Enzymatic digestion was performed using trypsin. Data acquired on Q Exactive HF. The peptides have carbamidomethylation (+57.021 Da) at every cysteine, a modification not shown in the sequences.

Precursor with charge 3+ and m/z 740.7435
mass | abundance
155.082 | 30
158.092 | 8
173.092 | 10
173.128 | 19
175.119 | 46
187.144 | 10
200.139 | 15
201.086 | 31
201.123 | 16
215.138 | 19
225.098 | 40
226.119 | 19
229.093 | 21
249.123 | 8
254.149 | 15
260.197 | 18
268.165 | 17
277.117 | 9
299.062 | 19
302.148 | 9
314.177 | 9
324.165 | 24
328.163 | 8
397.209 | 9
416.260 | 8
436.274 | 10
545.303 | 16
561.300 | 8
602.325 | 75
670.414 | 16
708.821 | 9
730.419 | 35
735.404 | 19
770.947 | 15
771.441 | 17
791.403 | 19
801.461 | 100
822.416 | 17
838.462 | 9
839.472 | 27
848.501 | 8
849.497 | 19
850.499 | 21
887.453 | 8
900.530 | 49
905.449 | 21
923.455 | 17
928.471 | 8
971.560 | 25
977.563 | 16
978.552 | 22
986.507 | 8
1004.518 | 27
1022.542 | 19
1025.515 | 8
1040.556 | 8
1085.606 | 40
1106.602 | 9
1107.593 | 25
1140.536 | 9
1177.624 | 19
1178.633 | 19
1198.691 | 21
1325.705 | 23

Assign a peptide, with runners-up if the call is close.
EAITQHAATVLNAVAKGELQR 99%

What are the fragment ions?
m/z 175.12: y1
m/z 416.26: y3
m/z 545.30: y4
m/z 602.33: y5
m/z 730.42: y6
m/z 801.46: y7
m/z 900.53: y8
m/z 971.56: y9
m/z 1085.61: y10
m/z 1198.69: y11
m/z 770.95: y15^2
m/z 839.47: y16^2
m/z 201.09: b2
m/z 314.18: b3
m/z 822.42: b8
m/z 923.46: b9
m/z 1022.54: b10
m/z 838.46: b17^2
m/z 158.09: y1-NH3
m/z 397.21: b4-H2O
m/z 905.45: b9-H2O
m/z 1004.52: b10-H2O
m/z 173.09: a2
m/z 173.13: TV-CO internal
m/z 187.14: IT-CO internal
m/z 200.14: AK internal
m/z 201.12: TV internal
m/z 215.14: IT internal
m/z 771.44: y15^2+i